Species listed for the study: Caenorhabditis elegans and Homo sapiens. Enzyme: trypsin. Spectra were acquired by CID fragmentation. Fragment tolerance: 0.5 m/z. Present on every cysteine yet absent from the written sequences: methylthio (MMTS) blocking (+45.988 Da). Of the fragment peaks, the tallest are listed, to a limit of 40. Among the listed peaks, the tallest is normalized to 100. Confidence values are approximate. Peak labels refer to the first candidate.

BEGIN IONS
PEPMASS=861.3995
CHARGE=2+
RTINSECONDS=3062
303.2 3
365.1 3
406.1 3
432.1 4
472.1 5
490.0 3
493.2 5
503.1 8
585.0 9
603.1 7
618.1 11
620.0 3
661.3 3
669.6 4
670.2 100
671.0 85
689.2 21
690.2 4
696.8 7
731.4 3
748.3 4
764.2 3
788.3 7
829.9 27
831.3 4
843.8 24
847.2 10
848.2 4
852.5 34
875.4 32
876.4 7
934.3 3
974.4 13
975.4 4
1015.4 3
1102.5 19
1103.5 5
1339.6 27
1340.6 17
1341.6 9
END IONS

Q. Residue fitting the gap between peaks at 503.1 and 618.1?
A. The gap amounts to 115.0; the matching residue is aspartate (D) at residue mass 115.0.

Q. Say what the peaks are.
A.
303.2 → y2+
432.1 → y3+
503.1 → y4+
618.1 → y5+
689.2 → y6+
875.4 → y8+
974.4 → y9+
1102.5 → y10+
406.1 → b3+
620.0 → b5+
748.3 → b6+
847.2 → b7+
934.3 → b8+
490.0 → b4-NH3+
603.1 → b5-NH3+
731.4 → b6-NH3+
1015.4 → b9-H2O+
852.5 → precursor-H2O++
690.2 → y6+ iso1
848.2 → b7+ iso1
876.4 → y8+ iso1
975.4 → y9+ iso1
1103.5 → y10+ iso1

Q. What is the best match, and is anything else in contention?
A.
1) QCQTLQVSVADAEQR	almost certain, 99%